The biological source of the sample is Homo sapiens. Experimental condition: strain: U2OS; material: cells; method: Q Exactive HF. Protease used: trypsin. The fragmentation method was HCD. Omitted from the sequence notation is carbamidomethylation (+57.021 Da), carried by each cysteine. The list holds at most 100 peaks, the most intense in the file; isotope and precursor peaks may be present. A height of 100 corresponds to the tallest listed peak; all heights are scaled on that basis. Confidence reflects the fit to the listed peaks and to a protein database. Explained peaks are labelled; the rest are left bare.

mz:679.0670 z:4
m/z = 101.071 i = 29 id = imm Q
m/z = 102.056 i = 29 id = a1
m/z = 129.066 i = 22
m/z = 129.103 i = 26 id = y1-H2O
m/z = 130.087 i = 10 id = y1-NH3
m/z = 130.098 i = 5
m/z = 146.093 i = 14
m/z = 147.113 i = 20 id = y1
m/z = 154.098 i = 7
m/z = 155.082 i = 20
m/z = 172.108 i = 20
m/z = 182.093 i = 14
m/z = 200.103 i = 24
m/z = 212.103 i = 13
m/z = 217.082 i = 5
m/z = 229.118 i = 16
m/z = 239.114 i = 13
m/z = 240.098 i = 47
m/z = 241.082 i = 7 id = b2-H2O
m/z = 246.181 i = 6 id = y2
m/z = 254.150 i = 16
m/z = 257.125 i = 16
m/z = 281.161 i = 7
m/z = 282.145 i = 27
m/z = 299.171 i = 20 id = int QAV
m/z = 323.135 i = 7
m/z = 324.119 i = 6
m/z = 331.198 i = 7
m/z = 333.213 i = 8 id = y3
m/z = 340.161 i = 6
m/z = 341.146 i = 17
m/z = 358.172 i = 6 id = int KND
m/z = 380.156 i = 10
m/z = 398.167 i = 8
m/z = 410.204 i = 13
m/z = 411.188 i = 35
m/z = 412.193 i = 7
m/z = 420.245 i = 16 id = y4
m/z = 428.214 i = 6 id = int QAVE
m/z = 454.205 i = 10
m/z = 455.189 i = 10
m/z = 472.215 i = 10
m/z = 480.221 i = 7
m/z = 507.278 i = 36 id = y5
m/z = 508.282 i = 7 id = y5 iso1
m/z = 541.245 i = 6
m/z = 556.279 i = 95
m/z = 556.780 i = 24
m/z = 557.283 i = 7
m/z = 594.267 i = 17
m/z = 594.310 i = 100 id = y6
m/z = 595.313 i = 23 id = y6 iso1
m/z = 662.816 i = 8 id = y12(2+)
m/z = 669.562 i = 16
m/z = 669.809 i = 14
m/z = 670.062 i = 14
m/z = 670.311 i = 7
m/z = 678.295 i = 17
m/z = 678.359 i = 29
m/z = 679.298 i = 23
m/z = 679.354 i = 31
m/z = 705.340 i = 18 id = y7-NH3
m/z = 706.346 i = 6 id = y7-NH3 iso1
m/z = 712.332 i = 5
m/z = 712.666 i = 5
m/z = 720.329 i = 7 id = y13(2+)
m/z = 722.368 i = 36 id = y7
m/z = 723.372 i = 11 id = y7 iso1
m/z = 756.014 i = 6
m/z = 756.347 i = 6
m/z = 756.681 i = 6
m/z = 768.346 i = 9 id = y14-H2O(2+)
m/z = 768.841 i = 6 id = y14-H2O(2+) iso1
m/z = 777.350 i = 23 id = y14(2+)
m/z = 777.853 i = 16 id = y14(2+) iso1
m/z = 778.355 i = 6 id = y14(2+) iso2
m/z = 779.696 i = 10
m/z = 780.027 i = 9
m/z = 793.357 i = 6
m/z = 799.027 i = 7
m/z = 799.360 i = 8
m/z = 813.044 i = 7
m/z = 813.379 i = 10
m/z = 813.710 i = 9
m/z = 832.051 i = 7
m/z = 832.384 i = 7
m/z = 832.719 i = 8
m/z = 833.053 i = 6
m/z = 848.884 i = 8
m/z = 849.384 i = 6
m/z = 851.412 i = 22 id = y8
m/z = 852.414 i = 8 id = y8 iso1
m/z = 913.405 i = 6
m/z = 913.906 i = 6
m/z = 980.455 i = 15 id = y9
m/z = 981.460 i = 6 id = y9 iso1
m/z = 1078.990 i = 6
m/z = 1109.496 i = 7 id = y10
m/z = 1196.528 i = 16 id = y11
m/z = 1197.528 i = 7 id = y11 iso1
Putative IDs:
1. EQ[+0.9840]SKQAVEMKNDKSEEEQSSSSVK, low, 55%
2. EQSKQ[+0.9840]AVEMKNDKSEEEQSSSSVK, very low, 35%
3. EQSKQAVEMKNDKSEEEQSSSSVK selected as M+1, very low, 5%
Precursor neutral mass: 2712.239 Da